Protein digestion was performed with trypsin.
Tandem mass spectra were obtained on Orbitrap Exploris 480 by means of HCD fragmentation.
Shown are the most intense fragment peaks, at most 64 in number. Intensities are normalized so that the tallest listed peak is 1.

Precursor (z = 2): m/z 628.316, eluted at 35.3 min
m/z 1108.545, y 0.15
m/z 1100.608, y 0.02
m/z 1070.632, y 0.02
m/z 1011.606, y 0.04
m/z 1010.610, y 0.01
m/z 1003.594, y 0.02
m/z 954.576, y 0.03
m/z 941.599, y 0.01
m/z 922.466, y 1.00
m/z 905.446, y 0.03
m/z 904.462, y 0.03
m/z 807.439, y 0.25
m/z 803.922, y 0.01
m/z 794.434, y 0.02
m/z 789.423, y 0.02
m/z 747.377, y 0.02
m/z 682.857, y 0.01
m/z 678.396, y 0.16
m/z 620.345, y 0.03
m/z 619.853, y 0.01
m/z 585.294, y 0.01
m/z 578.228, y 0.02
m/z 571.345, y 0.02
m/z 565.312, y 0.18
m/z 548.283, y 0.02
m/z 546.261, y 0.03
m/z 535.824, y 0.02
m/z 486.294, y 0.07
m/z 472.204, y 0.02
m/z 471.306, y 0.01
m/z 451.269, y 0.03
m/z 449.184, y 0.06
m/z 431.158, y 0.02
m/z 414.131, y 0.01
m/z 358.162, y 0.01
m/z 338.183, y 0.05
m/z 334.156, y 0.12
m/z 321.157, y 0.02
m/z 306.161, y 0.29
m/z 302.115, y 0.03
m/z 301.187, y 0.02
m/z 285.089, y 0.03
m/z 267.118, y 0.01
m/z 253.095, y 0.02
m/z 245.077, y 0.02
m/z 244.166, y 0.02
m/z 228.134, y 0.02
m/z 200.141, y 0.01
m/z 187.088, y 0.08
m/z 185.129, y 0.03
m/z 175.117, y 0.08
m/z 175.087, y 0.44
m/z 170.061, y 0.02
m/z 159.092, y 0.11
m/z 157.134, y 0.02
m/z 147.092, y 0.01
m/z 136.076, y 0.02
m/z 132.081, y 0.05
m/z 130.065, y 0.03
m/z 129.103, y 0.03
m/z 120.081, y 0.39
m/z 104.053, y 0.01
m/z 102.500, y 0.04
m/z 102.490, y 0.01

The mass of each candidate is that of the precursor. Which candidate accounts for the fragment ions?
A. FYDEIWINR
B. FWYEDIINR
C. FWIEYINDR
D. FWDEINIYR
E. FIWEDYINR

Option D.

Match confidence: probable
What each peak is:
m/z 120.081: imm. F
m/z 136.076: imm. Y
m/z 159.092: imm. W
m/z 175.117: y1
m/z 200.141: internal-IN-CO
m/z 228.134: internal-IN
m/z 245.077: internal-DE
m/z 302.115: internal-WD
m/z 306.161: a2
m/z 321.157: y2-NH3
m/z 334.156: b2
m/z 338.183: y2
m/z 358.162: internal-DEI
m/z 431.158: internal-WDE
m/z 449.184: b3
m/z 451.269: y3
m/z 472.204: internal-DEIN
m/z 546.261: y8-NH3++
m/z 548.283: y4-NH3
m/z 565.312: y4
m/z 578.228: b4
m/z 678.396: y5
m/z 789.423: y6-H2O
m/z 807.439: y6
m/z 904.462: y7-H2O
m/z 905.446: y7-NH3
m/z 922.466: y7
m/z 1108.545: y8